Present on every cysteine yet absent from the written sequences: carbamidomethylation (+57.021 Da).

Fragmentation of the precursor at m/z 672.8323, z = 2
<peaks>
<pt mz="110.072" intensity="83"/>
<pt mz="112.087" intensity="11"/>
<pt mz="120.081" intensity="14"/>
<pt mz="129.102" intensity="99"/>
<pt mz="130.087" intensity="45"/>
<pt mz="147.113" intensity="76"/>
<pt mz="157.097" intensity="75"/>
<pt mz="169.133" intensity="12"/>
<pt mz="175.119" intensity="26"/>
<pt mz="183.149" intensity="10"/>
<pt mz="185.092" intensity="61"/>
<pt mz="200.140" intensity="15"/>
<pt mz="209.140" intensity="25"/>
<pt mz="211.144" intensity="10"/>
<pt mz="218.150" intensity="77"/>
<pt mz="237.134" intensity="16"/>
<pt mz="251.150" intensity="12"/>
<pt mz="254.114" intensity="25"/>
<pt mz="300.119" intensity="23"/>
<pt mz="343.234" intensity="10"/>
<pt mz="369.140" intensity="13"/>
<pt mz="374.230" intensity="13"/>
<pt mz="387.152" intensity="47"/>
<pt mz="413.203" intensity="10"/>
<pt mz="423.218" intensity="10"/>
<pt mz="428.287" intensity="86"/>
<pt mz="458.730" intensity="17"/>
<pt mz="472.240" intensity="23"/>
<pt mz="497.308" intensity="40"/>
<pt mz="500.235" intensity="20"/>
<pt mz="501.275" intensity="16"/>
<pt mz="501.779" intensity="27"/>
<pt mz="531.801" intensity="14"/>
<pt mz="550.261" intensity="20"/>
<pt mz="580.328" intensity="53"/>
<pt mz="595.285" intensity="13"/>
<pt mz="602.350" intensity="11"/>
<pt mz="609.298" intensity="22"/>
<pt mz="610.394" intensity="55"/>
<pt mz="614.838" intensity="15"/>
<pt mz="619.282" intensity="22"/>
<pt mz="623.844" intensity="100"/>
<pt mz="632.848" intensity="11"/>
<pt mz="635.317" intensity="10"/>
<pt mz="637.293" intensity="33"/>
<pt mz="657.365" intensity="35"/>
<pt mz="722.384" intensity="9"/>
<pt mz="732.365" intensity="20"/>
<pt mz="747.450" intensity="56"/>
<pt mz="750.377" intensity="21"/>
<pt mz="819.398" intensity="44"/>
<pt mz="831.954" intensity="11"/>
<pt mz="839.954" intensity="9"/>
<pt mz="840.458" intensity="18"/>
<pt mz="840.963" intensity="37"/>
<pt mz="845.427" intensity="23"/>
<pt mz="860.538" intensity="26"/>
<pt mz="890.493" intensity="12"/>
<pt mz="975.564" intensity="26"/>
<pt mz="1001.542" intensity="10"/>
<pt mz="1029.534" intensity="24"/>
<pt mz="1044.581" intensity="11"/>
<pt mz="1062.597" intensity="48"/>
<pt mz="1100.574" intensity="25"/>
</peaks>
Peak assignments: y1 +K = 147.113; y2 +A = 218.150; y4 +PL = 428.287; y5 +S[+79.9663] = 595.285; y7 +HI = 845.427; y7++ = 423.218; b2 +SP = 185.092; b4 +SD = 387.152; b5 +L = 500.235; b6 +H = 637.293; b7 +I = 750.377; y1-H2O = 129.102; y1-NH3 = 130.087; y2-H2O = 200.140; y5-H3PO4 = 497.308; y6-H3PO4 = 610.394; y7-H3PO4 = 747.450; y7-H3PO4++ = 374.230; y8-H3PO4 = 860.538; y9-H3PO4 = 975.564; y10-H3PO4 = 1062.597; y10-H3PO4++ = 531.801; y11-H3PO4++ = 580.328; b3-H2O = 254.114; b4-H2O = 369.140; b6-H2O = 619.282; b7-H2O = 732.365; b8-H3PO4 = 819.398; b9-H3PO4++ = 458.730; b10-H3PO4 = 1029.534; b11-H3PO4 = 1100.574; a2 = 157.097; a5 = 472.240; a6 = 609.298; a7 = 722.384; precursor-H3PO4++ = 623.844; int. PL-CO = 183.149; int. PL = 211.144; int. LH = 251.150; int. PSD = 300.119; int. PSDL = 413.203; int. PSDLH = 550.261; imm(H) = 110.072
Putative peptide: SPSDLHIS[+79.9663]PLAK
Probability correct: 0.99
Mods: phosphorylation on S8
Elemental formula: C56H94N15O21P
Precursor mass error: +1.1 ppm
Cleavages seen: 8 of 11
Precursor neutral mass: 1343.650 Da
Order not fixed by the main ion series: S1-P2, S3-D4, P9-L10

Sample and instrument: Species of origin: Homo sapiens. Experimental condition: material: cultured cells (cell line). The instrument used was Q Exactive HF.